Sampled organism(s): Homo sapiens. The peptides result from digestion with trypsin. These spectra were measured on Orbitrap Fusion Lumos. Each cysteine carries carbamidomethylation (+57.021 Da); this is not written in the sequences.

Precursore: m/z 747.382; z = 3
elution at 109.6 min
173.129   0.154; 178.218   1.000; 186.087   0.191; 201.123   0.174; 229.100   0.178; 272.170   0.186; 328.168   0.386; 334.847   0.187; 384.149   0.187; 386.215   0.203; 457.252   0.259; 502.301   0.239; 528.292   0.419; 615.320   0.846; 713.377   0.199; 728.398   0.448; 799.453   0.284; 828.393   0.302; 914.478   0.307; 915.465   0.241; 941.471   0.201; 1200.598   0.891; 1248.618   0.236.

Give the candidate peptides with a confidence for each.
NASEVPMVLVGTQDAISAANPR
Assignment confidence: secure

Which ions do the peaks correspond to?
  173.129 internal IS-CO
  186.087 b(2)
  201.123 internal IS
  229.100 internal PM
  272.170 y(2)
  328.168 internal VPM
  384.149 b(4)-H2O
  386.215 y(3)
  457.252 y(4)
  528.292 y(5)
  615.320 y(6)
  728.398 y(7)
  799.453 y(8)
  828.393 b(8)
  914.478 y(9)
  941.471 b(9)
  1200.598 y(12)

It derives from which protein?
Arf-GAP with GTPase, ANK repeat and PH domain-containing protein 3 (AGAP3, Q96P47), residues 187 to 208.

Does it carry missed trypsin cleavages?
No.

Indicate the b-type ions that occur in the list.
b2, b8 and b9.

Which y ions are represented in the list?
y2, y3, y4, y5, y6, y7, y8, y9 and y12.